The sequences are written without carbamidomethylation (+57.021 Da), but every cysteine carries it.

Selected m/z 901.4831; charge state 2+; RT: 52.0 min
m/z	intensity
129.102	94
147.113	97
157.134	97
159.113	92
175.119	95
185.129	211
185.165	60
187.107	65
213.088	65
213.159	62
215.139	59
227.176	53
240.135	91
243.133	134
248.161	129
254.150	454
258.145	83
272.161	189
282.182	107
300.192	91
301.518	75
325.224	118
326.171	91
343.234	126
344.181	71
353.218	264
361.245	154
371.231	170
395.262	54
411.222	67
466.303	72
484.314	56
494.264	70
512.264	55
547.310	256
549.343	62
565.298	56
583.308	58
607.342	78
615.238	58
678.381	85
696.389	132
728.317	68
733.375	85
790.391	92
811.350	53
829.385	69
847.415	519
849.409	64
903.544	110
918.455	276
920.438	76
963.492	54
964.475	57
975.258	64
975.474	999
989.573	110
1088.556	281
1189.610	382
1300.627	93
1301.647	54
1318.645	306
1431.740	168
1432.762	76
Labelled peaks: 147.113 y1 +K, 248.161 y2 +T, 361.245 y3 +I, 547.310 y5 +GE, 733.375 y7 +GE, 790.391 y8 +G, 847.415 y9 +G, 918.455 y10 +A, 975.474 y11 +G, 1088.556 y12 +L, 1189.610 y13 +T, 1318.645 y14 +E, 1431.740 y15 +L, 185.129 b2 +LA, 272.161 b3 +S, 371.231 b4 +V, 484.314 b5 +L, 129.102 y1-H2O, 343.234 y3-H2O, 254.150 b3-H2O, 353.218 b4-H2O, 466.303 b5-H2O, 696.389 b7-H2O, 157.134 a2, 159.113 internal-SV-CO, 185.165 internal-VL-CO, 187.107 internal-SV, 213.159 internal-VL, 215.139 internal-TL, 240.135 internal-ASV-H2O, 243.133 internal-LE, 258.145 internal-ASV, 282.182 internal-SVL-H2O, 300.192 internal-SVL, 326.171 internal-LET-H2O, 344.181 internal-LET
Matches:
1. LASVLETLGAGGGEGEITK: 99%
Molecular formula: C77H132N20O29
Theoretical neutral mass: 1800.9469 Da
Mass error: +2.6 ppm
Explained intensity: 77%
Bond coverage: 15 of 18
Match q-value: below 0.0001
Organism: Streptomyces peucetius
Measured neutral mass: 1800.952 Da
Order taken from the database: L1-A2, G13-E14, G15-E16

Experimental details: The sample is from Streptomyces peucetius subsp. caesius. The peptides come from proteins digested with trypsin. Acquisition: HCD on Q Exactive HF.